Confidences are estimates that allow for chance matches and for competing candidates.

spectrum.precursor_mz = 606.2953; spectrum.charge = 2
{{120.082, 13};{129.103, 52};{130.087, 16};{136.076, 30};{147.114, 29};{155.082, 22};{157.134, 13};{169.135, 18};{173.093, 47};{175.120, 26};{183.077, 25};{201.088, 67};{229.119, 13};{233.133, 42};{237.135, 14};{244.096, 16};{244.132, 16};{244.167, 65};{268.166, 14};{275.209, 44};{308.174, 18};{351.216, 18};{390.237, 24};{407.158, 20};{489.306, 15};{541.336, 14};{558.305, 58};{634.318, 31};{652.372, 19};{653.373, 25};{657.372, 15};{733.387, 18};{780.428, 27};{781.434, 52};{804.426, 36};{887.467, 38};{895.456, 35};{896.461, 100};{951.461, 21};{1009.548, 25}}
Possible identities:
  M[+15.9949]IM[+15.9949]AVTTEQR [very likely, 90%]
PTMs: oxidation on M1 and oxidation on M3; Elemental formula: C48H86N14O18S2; Calculated mass: 1210.5686 Da; Explained intensity: 18%; Cleavages seen: 5 of 9; Precursor neutral mass: 1210.576 Da
Peak identities:
{{120.082, 13} = unassigned;{129.103, 52} = unassigned;{130.087, 16} = unassigned;{136.076, 30} = unassigned;{147.114, 29} = unassigned;{155.082, 22} = unassigned;{157.134, 13} = unassigned;{169.135, 18} = unassigned;{173.093, 47} = unassigned;{175.120, 26} = y1;{183.077, 25} = unassigned;{201.088, 67} = unassigned;{229.119, 13} = unassigned;{233.133, 42} = a2;{237.135, 14} = unassigned;{244.096, 16} = unassigned;{244.132, 16} = unassigned;{244.167, 65} = unassigned;{268.166, 14} = unassigned;{275.209, 44} = unassigned;{308.174, 18} = unassigned;{351.216, 18} = unassigned;{390.237, 24} = unassigned;{407.158, 20} = unassigned;{489.306, 15} = unassigned;{541.336, 14} = unassigned;{558.305, 58} = unassigned;{634.318, 31} = y5;{652.372, 19} = unassigned;{653.373, 25} = unassigned;{657.372, 15} = unassigned;{733.387, 18} = y6;{780.428, 27} = unassigned;{781.434, 52} = unassigned;{804.426, 36} = y7;{887.467, 38} = y8-CH4SO;{895.456, 35} = unassigned;{896.461, 100} = unassigned;{951.461, 21} = y8;{1009.548, 25} = unassigned}

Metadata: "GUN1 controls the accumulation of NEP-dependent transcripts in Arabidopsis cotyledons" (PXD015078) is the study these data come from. The sample originates from Arabidopsis thaliana. Sample details: strain: Col-0; genotype: wild type; material: seedlings (cotyledons); treatment: lincomycin; time: 6 days after sowing; extract: soluble protein fraction. Digestion: trypsin. The instrument used was Q Exactive.